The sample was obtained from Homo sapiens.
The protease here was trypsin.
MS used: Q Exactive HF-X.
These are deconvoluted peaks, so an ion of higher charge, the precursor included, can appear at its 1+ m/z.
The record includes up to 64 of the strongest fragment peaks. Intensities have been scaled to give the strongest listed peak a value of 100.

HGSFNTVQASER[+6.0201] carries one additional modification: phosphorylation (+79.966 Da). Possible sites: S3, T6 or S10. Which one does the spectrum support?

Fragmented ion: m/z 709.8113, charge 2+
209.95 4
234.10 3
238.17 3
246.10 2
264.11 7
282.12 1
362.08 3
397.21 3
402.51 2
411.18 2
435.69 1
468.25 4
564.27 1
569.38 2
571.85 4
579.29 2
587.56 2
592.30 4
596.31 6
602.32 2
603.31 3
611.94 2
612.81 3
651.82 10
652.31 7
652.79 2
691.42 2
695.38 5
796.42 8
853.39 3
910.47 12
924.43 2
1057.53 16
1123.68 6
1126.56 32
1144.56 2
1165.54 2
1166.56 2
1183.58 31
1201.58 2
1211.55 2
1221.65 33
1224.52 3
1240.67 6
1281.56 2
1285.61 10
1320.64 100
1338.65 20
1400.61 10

Position of the modification: S3. Written out: HGS[+79.9663]FNTVQASER[+6.0201]. y7 at 796.42, y8 at 910.47 and y9 at 1057.53: consistent with S3, not with T6. S3 accounts for y7 at 796.42, y8 at 910.47 and y9 at 1057.53, which S10 cannot do.

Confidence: almost certain, 99%
Fragment assignments: 264.11 -> b3-H3PO4; 362.08 -> b3; 397.21 -> y3; 411.18 -> b4-H3PO4; 468.25 -> y4; 579.29 -> y5-NH3; 592.30 -> y11-H3PO4(2+); 596.31 -> y5; 695.38 -> y6; 796.42 -> y7; 853.39 -> b8-H3PO4; 910.47 -> y8; 924.43 -> b9-H3PO4; 1057.53 -> y9; 1126.56 -> y10-H3PO4; 1183.58 -> y11-H3PO4; 1224.52 -> y10; 1281.56 -> y11